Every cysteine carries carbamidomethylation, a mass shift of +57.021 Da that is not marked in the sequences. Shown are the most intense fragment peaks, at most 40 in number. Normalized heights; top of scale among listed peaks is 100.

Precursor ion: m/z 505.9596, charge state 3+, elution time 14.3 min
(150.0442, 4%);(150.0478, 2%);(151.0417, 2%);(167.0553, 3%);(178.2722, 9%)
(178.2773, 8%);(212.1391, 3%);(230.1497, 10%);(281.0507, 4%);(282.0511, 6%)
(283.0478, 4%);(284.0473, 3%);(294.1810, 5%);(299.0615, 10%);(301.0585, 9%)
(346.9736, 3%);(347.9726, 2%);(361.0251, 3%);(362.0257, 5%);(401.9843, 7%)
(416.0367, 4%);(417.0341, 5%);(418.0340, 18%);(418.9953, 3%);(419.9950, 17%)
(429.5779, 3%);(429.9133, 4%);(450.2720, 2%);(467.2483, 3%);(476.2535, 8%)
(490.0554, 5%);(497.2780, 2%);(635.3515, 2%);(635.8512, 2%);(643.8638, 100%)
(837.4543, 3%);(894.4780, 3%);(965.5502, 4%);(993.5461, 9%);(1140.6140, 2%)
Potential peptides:
1. TKPGDRVNVVGVFK [0.60]
Fragment matches: y2 at 294.1810, y4 at 450.2720, y12 2+ at 643.8638, y12 3+ at 429.5779, b2 at 230.1497, y12-NH3 2+ at 635.3515, b2-H2O at 212.1391, y12 3+ isotope at 429.9133, y12-NH3 2+ isotope at 635.8512

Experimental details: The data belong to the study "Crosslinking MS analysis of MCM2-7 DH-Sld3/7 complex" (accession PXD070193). Taxon: Saccharomyces cerevisiae. Crosslinking mass spectrometry was used to check the 3D organisation of the phosphorylated MCM2-7 double hexamer bound to Sld3-Sld7, especially the flexible Sld3/7 regions, in support of cryo-EM models. A single BS3-crosslinked preparation was digested and fractionated by size exclusion chromatography, and each fraction was analysed by LC-MS/MS, with some fractions injected twice. Recorded for this sample: run type: fraction series; material: purified MCM2-7 double hexamer-Sld3/Sld7 protein complex; treatment: BS3 crosslinking; dose: 5 mM BS3; extract: tryptic peptides, size exclusion enriched crosslinked peptides; fraction: SEC fraction 6. The digestion used trypsin. Note that the instrument was Orbitrap Fusion Lumos.